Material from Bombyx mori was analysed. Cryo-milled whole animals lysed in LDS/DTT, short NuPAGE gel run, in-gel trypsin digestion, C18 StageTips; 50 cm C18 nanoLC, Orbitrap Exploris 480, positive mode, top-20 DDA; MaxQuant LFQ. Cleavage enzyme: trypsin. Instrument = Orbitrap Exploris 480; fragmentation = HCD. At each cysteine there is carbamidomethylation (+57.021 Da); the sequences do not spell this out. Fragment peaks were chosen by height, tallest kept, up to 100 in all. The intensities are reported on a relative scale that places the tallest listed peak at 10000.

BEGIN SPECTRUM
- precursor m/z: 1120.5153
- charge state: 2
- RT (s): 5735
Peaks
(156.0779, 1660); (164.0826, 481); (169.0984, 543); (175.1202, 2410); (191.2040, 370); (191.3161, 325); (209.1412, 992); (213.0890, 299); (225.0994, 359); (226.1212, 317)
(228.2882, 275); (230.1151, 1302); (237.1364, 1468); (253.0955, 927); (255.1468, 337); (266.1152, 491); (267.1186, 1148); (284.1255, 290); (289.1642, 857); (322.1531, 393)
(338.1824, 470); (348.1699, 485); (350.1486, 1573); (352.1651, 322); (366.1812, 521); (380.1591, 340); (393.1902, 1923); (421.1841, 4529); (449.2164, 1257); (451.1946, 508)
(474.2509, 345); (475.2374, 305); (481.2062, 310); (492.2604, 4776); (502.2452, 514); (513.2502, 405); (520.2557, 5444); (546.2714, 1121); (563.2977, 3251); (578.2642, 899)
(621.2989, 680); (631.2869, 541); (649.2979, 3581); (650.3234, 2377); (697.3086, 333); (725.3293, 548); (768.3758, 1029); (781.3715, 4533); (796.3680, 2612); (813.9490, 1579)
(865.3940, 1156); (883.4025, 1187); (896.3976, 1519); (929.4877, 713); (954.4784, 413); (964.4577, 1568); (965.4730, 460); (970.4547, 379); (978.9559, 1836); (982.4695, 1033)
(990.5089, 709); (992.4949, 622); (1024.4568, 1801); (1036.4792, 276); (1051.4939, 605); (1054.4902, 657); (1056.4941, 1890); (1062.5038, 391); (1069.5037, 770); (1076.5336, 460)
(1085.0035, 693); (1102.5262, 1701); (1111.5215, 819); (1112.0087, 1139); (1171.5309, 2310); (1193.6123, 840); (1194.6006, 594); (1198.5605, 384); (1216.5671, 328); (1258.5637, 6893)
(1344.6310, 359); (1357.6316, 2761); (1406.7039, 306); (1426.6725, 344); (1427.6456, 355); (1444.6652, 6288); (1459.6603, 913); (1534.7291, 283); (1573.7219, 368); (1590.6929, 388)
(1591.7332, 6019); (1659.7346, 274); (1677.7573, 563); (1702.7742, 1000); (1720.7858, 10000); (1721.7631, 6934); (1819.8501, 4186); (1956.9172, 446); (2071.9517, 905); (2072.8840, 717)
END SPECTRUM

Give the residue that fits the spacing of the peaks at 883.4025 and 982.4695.
Peak-to-peak difference 99.0670; matches valine (V), residue mass 99.0684.

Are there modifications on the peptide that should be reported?
None to report.

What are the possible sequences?
APDHVEFSVSFQDMSPQYR (very strong, 99%)

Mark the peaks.
1720.7858	y14
1258.5637	y10
1444.6652	y12
1591.7332	y13
520.2557	b5
492.2604	a5
781.3715	y6
421.1841	b4
1819.8501	y15
649.2979	b6
563.2977	y4
1357.6316	y11
796.3680	b7
175.1202	y1
650.3234	y5
1171.5309	y9
393.1902	a4
978.9559	y16++
1024.4568	y8
350.1486	int(PDH)
964.4577	b9-H2O
896.3976	y7
237.1364	int(HV)
449.2164	y3-NH3
883.4025	b8
865.3940	b8-H2O
1112.0087	precursor-NH3++
546.2714	y4-NH3
982.4695	b9
768.3758	a7
1702.7742	y14-H2O
209.1412	int(HV-CO)
253.0955	int(DH)
1459.6603	b13
2071.9517	y17
578.2642	int(PDHVE)
1111.5215	precursor-H2O++
1069.5037	b10
1085.0035	y18++
621.2989	a6
1051.4939	b10-H2O
725.3293	int(PDHVEF)
169.0984	b2
631.2869	b6-H2O
366.1812	int(HVE)
502.2452	b5-H2O
266.1152	b3-H2O
348.1699	int(HVE-H2O)
338.1824	y2
1956.9172	y16
954.4784	a9
513.2502	int(HVEF)
1590.6929	b14
1198.5605	b11-H2O
970.4547	y16-NH3++
1573.7219	y13-H2O
1344.6310	b12
225.0994	int(DH-CO)
1427.6456	y12-NH3
1216.5671	b11
352.1651	int(DHV)
226.1212	int(PQ)
481.2062	int(DHVE)
213.0890	int(PD)
284.1255	b3
1036.4792	y17++
1659.7346	b15-H2O

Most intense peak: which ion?
m/z 1720.7858 corresponds to y14, i.e. the last 14 residues (EFSVSFQDMSPQYR), charge 1+.

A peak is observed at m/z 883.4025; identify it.
That peak, m/z 883.4025, is b8: the first 8 residues (APDHVEFS), charge 1+.

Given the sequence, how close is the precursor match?
Theoretical m/z = 1120.5075, thus error = +7.0 ppm.

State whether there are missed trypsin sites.
None present.